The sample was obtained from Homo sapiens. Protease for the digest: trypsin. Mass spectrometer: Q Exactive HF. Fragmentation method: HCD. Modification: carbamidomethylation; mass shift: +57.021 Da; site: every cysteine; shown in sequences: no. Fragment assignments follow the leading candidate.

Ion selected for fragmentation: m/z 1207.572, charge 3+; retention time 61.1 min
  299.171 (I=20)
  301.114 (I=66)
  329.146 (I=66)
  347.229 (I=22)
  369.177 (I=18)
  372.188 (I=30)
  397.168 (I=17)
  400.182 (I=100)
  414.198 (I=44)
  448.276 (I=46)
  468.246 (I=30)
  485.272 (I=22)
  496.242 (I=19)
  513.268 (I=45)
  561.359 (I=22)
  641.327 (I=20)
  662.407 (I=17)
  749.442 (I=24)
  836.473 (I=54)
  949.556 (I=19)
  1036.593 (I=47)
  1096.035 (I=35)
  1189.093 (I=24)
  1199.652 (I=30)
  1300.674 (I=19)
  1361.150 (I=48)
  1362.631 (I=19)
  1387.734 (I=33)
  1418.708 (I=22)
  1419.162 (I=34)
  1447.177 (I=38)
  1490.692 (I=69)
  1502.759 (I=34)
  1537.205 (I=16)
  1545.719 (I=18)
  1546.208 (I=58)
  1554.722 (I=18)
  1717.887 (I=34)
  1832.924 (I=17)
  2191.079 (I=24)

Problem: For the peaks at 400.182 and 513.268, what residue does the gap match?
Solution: gap=113.086; residue=leucine or isoleucine (L/I); residue mass=113.084

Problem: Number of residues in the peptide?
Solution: 34 amino acid residues.

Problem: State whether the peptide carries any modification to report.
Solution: Yes, modified as follows: deamidation on N9.

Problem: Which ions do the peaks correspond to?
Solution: 347.229 (y3 +LSK); 448.276 (y4 +T); 561.359 (y5 +L); 662.407 (y6 +T); 749.442 (y7 +S); 836.473 (y8 +S); 949.556 (y9 +L); 1036.593 (y10 +S); 1199.652 (y11 +Y); 1387.734 (y13 +ST); 1502.759 (y14 +D); 1717.887 (y16 +SK); 1832.924 (y17 +D); 2191.079 (y20 +TEQ); 1096.035 (y20 2+); 1189.093 (y22 2+ +SV); 1361.150 (y25 2+ +SQE); 1447.177 (y27 2+ +GN[Deamidated]); 1490.692 (y28 2+ +S); 1554.722 (y29 2+ +Q); 329.146 (b3 +VDN); 400.182 (b4 +A); 513.268 (b5 +L); 641.327 (b6 +Q); 1545.719 (y29-H2O 2+); 1546.208 (y29-NH3 2+); 496.242 (b5-NH3); 372.188 (a4); 485.272 (a5); 299.171 (internal NAL); 301.114 (internal DNA); 414.198 (internal DNAL)

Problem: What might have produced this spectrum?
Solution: {"VDNALQSGN[Deamidated]SQESVTEQDSKDSTYSLSSTLTLSK": "95%"}

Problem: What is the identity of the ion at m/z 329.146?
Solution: You are looking at b3 at m/z 329.146, which corresponds to the first 3 residues (VDN), charge 1+.